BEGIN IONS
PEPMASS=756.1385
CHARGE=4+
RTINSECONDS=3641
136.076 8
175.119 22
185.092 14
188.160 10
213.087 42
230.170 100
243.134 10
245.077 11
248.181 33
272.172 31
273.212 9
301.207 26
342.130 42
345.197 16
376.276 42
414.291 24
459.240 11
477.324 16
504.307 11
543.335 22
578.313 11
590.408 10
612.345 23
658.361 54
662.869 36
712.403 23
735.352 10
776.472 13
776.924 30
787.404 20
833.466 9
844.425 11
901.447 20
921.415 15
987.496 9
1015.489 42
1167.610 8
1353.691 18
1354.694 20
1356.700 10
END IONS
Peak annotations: 376.28 y1; 504.31 y4^2; 612.35 y6^2; 662.87 y7^2; 712.40 y8^2; 776.92 y9^2; 833.47 y10^2; 301.21 b1; 414.29 b2; 543.34 b3; 658.36 b4; 787.40 b5; 844.43 b6; 901.45 b7; 1015.49 b8; 273.21 a1; 987.50 a8; 185.09 internal-PD-28; 213.09 internal-PD; 243.13 internal-IE; 245.08 internal-ED; 342.13 internal-PDE; 230.17 cleaved tag
Leading candidate: [TMT6plex]-AIEDEGGNPDEIEVTSEC[Carbamidomethyl]NK[TMT6plex]K[TMT6plex]
Assignment confidence: near certain
PTMs: a TMT 6/10/11-plex tag on the N-terminus, carbamidomethylation on C18, a TMT 6/10/11-plex tag on K20 and a TMT 6/10/11-plex tag on K21
Calculated mass: 3020.5217 Da
Explained intensity: 71%
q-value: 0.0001
Taxon: Mus musculus
Neutral mass: 3020.525 Da
Stretches of unproven order: P9-E11, S16-E17, C18-K20

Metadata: Organism of origin: Mus musculus. The sample: material: liver. Proteins were subjected to digestion with trypsin. Analysis was carried out on Q Exactive HF.